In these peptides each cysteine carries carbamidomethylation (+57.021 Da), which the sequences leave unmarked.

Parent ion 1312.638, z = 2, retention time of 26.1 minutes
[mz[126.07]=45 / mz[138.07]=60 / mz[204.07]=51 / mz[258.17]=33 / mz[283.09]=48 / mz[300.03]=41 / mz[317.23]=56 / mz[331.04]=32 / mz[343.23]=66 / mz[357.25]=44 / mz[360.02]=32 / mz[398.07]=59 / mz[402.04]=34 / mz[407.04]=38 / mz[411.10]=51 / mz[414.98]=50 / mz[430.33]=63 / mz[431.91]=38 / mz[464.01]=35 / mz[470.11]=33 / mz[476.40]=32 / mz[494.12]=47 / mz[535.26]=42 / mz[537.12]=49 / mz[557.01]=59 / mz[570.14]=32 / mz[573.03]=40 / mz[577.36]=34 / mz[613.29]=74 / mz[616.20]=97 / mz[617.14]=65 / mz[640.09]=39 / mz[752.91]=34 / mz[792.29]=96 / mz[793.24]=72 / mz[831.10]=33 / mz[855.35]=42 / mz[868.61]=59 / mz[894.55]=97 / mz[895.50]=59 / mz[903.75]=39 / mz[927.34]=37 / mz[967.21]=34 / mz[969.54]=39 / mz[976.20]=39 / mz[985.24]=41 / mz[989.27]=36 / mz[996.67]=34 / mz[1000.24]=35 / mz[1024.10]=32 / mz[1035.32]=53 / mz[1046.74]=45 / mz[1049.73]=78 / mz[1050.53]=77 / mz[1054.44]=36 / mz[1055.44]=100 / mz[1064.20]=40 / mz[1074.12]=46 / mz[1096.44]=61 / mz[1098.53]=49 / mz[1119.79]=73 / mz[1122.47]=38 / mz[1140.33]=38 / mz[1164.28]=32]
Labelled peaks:
y2	204.07
b2	300.03
y3	317.23
y4	430.33
y5	616.20
b6	792.29
Best candidate: WLQQHVSEQQQQNCVDWLLGK, high, 90%
PTMs: only the fixed ones
Formula: C115H174N34O35S
Calculated monoisotopic mass: 2623.2602 Da
Backbone bonds with an ion: 6 of 20
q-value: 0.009
Species: Drosophila melanogaster
Observed mass: 2623.261 Da
Residues the ladder does not order: W1-L2, Q3-V6, S7-D16, G20-K21

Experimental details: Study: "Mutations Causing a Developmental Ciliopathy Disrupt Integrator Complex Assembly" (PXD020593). Species in the dataset: Drosophila melanogaster and Homo sapiens. The study identifies INTS13 germline variants in families with an oral-facial-digital ciliopathy and tests how they affect Integrator complex assembly. These runs are affinity pull-downs from nuclear extracts of S2 cells expressing tagged wild-type INTS13, the two patient-derived INTS13 variants, or INTS15, compared with control pull-downs, to identify co-purifying Integrator subunits. Sample details: strain: S2. The proteins underwent trypsin digestion. Acquired on Orbitrap Fusion. Low-resolution MS/MS; allow 0.5 m/z on fragment masses.